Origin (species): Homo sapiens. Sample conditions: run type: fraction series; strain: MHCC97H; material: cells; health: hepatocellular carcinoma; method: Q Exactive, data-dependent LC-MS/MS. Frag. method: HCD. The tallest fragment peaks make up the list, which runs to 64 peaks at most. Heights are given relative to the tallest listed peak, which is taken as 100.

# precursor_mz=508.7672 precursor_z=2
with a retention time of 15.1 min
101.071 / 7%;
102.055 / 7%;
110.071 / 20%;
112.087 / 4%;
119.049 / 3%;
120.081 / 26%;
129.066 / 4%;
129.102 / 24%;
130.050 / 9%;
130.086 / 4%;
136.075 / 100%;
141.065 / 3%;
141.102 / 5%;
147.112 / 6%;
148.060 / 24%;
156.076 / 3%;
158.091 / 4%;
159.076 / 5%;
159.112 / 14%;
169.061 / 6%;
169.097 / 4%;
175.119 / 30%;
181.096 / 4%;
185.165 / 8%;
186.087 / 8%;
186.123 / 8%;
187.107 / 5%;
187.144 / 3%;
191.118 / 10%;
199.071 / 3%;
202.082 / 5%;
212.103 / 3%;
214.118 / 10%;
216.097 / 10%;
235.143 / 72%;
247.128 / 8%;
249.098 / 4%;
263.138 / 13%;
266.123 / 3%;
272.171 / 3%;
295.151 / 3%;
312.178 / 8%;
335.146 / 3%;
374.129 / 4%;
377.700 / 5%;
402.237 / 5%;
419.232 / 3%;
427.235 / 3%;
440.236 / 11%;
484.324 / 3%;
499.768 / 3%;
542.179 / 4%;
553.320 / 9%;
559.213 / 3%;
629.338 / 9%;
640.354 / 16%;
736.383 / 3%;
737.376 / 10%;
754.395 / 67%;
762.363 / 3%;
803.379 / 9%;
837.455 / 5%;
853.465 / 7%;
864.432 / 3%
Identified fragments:
- y1 +R, 175.12
- y2 +H, 312.18
- y3 +Q, 440.24
- y4 +L, 553.32
- y5 +S, 640.35
- y6 +N, 754.40
- y6^2, 377.70
- y7 +V, 853.47
- y7^2, 427.24
- b2 +YV, 263.14
- y1-NH3, 158.09
- y2-NH3, 295.15
- y6-H2O, 736.38
- y6-NH3, 737.38
- a2, 235.14
- internal VN-CO, 186.12
- internal NS, 202.08
- internal VN, 214.12
- internal QH, 266.12
- immonium Q, 101.07
- immonium H, 110.07
- immonium R-NH3, 112.09
- immonium Y, 136.08
Best match: YVNSLQHR - 99%
Theoretical neutral mass: 1015.5199 Da | Matched intensity: 60% | Protein match: tRNA (guanosine(18)-2'-O)-methyltransferase TARBP1 (TARBP1, Q13395) | Position in protein: 1160-1167 | Species: Homo sapiens | Precursor neutral mass: 1015.520 Da | Order taken from the database: none